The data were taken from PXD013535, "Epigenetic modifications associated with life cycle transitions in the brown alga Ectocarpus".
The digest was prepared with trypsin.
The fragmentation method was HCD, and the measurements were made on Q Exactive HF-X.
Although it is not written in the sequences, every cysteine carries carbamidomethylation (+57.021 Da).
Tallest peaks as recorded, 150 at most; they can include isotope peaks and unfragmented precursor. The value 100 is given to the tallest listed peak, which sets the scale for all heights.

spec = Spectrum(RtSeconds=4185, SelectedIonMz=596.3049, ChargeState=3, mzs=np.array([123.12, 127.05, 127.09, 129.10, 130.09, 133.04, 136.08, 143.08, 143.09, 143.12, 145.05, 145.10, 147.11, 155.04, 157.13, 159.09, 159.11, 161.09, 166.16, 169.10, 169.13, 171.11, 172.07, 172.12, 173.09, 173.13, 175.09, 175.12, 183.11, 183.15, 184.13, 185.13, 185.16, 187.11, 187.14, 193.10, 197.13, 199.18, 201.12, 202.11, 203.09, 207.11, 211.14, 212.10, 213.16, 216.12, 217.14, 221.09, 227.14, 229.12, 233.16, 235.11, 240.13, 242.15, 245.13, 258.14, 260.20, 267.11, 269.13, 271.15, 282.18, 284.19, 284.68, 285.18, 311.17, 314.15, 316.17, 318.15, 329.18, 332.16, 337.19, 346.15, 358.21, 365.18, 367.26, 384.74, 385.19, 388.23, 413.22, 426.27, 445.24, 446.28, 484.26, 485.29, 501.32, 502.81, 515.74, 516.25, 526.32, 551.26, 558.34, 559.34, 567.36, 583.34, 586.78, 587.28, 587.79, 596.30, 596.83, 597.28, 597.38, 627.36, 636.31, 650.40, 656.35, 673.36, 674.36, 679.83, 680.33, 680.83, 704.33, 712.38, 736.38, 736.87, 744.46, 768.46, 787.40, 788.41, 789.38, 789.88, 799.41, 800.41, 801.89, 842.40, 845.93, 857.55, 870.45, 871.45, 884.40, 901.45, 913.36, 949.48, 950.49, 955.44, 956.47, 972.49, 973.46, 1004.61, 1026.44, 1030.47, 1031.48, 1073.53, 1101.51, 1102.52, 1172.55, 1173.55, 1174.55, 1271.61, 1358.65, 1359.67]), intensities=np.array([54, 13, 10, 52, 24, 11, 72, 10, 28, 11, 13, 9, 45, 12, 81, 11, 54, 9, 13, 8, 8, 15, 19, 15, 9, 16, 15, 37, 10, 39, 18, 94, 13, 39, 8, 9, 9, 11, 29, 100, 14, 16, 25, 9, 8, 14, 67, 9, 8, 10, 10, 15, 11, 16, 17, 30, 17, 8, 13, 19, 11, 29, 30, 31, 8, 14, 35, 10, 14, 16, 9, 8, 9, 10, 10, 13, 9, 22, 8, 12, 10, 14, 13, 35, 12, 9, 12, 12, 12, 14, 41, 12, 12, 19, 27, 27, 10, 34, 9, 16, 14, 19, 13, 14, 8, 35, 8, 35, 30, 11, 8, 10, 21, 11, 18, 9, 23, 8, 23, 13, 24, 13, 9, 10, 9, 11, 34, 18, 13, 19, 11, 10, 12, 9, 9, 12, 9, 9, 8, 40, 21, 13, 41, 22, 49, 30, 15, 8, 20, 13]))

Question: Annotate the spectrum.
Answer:
185.13	b2
157.13	a2
129.10	y1-18
1172.55	y10
147.11	y1
1101.51	y9
1030.47	y8
316.17	b3
679.83	y12^2+
596.30	p^3+
870.45	y7
258.14	int SVA
1173.55	y10 isotope
680.33	y12^2+ isotope
586.78	y10^2+
587.28	y10^2+ isotope
799.41	y6
130.09	y1-17
1102.52	y9 isotope
736.38	y13^2+
1031.48	y8 isotope
1358.65	y12
583.34	y4
871.45	y7 isotope
260.20	y2
332.16	int MIS
242.15	int VAA
1174.55	y10 2nd isotope
446.28	y3
551.26	y9^2+
329.18	int SVAA
1359.67	y12 isotope
636.31	y11^2+
800.41	y6 isotope
516.25	y8^2+ isotope
515.74	y8^2+
159.09	W immonium
240.13	int SVA-18
736.87	y13^2+ isotope
133.04	C(cam) immonium
680.83	y12^2+ 2nd isotope
712.38	y5
587.79	y10^2+ 2nd isotope
801.89	y14^2+
1271.61	y11

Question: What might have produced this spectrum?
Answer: LAMISVAACASEHWIK
Confidence in the match: very strong, 99%